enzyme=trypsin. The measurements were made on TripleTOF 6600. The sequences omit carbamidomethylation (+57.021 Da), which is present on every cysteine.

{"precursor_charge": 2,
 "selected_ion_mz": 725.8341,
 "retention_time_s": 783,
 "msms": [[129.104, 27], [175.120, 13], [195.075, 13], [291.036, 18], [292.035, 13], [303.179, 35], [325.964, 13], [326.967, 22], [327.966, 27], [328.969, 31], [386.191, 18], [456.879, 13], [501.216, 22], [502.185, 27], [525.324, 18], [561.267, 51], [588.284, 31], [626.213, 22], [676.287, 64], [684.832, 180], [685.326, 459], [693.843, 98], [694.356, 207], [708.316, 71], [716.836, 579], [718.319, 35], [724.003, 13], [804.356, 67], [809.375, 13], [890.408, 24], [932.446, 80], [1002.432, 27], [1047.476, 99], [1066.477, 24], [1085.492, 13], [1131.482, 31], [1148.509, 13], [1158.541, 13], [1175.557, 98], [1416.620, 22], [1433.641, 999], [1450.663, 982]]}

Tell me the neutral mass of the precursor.
1449.654 Da, calculated as (m/z − 1.00728) × 2.

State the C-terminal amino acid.
R, arginine.

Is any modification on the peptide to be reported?
Yes, the following: oxidation on M2.

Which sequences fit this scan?
QM[Oxidation]KDKQDEEQR, probability 99%

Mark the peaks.
175.120 y1, 303.179 y2, 561.267 y4, 676.287 y5, 804.356 y6, 932.446 y7, 1047.476 y8, 1175.557 y9, 588.284 y9++, 890.408 b7, 1148.509 b9, 1158.541 y9-NH3, 386.191 b3-H2O, 501.216 b4-H2O, 1002.432 b8-NH3, 1131.482 b9-NH3, 716.836 precursor-H2O++, 1450.663 precursor